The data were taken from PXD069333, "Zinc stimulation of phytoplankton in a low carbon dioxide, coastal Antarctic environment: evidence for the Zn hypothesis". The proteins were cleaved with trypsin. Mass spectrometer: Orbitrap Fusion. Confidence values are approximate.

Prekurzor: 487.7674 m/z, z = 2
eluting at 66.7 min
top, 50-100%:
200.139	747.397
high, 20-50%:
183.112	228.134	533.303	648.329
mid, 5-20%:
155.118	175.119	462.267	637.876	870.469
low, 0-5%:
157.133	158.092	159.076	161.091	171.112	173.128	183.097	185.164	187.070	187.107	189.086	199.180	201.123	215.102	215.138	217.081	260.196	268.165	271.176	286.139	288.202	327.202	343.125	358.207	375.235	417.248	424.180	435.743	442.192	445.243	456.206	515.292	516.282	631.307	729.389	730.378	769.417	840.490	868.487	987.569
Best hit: NIVDASSLR
Probability correct: 99%
Chemical formula: C40H71N13O15
Explained intensity: 83%
Stretches of unproven order: N1-I2
Assigned peaks:
mz,ion
158.092,y_1-NH3
159.076,internal AS
173.128,internal SL-CO
175.119,y_1
183.112,internal SL-H2O
187.070,internal DA
187.107,internal VD-CO
200.139,a_2
201.123,internal SL
215.102,internal VD
228.134,b_2
271.176,y_2-NH3
286.139,internal VDA
288.202,y_2
327.202,b_3
358.207,y_3-NH3
375.235,y_3
445.243,y_4-NH3
462.267,y_4
515.292,y_5-H2O
533.303,y_5
631.307,y_6-NH3
648.329,y_6
729.389,y_7-H2O
730.378,y_7-NH3
747.397,y_7